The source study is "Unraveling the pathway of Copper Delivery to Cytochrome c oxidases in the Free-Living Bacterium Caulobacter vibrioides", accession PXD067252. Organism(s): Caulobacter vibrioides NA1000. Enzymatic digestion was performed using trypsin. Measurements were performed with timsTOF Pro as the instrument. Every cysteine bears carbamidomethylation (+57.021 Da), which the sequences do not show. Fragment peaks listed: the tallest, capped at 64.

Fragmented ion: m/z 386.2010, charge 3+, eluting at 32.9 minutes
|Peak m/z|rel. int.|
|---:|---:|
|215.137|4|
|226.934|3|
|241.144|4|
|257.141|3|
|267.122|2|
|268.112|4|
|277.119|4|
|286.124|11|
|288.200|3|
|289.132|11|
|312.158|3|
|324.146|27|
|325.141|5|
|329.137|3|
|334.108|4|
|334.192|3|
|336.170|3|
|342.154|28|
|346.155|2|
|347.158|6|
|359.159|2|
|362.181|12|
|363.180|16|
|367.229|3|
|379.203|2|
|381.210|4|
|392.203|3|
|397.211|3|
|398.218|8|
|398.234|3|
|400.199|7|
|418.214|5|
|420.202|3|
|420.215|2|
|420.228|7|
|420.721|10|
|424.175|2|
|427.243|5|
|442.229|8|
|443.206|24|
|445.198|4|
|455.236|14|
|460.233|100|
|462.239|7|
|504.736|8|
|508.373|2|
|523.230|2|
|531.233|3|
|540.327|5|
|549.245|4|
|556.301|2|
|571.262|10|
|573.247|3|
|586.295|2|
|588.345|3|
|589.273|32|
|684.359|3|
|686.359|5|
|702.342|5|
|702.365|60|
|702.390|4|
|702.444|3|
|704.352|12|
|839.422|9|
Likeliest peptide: LGFHLEPGMR
Confidence: near certain
Molecular formula: C52H81N15O13S; Precursor error: -4.1 ppm; Explained intensity: 59%; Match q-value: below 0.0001; Protein: Probable nicotinate-nucleotide adenylyltransferase (nadD, A0A0H3CBV3); Position in protein: 21-30; Organism: Caulobacter vibrioides; Precursor neutral mass: 1155.581 Da
Interpreted peaks: 286.12 (int. PGM), 289.13 (y2-NH3), 342.15 (int. GFH), 346.16 (y3-NH3), 363.18 (y3), 398.22 (int. FHL), 420.22 (y7^2), 427.24 (a4), 443.21 (y4-NH3), 455.24 (b4), 460.23 (y4), 571.26 (y5-H2O), 589.27 (y5), 684.36 (y6-H2O), 702.37 (y6), 839.42 (y7)